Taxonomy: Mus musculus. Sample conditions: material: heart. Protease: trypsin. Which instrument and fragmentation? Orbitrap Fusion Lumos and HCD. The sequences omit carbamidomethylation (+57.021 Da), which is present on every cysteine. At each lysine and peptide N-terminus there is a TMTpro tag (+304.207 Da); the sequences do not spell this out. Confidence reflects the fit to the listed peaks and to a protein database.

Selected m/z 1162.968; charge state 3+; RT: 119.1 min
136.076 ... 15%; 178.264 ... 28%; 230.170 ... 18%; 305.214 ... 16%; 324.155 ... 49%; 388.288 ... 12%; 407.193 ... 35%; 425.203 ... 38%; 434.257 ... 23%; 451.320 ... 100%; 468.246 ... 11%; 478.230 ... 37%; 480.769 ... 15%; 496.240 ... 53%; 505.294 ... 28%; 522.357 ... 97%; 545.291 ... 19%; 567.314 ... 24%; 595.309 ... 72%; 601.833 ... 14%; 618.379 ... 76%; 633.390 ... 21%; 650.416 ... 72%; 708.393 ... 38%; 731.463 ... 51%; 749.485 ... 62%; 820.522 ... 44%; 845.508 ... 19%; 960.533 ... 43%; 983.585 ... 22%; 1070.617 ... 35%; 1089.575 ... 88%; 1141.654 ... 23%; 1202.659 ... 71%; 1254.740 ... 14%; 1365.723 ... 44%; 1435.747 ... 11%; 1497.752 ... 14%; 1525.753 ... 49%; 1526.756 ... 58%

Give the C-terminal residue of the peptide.
It is lysine (K).

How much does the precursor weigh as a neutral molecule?
3485.882 Da, i.e. (m/z − 1.00728) × 3.

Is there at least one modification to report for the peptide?
No.

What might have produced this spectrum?
EAILNDEIYCPPETAVLLASYAVQAK (0.99)

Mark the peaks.
immonium Y at 136.076 | intact tag at 305.214 | int(PPE) at 324.155 | int(PPET) at 425.203 | b1 at 434.257 | y1 at 451.320 | int(PPETA) at 496.240 | b2 at 505.294 | y2 at 522.357 | int(PPETAV) at 595.309 | b3 at 618.379 | y3-NH3 at 633.390 | y3 at 650.416 | b4 at 731.463 | y4 at 749.485 | y5 at 820.522 | b5 at 845.508 | b6 at 960.533 | y6 at 983.585 | y7 at 1070.617 | b7 at 1089.575 | y8 at 1141.654 | b8 at 1202.659 | y9 at 1254.740 | b9 at 1365.723 | a10 at 1497.752 | b10 at 1525.753 | b10 isotope at 1526.756

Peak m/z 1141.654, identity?
You are looking at y8 at m/z 1141.654, which corresponds to the last 8 residues (ASYAVQAK), charge 1+.

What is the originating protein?
Radixin (Rdx, P26043), residues 108 to 133.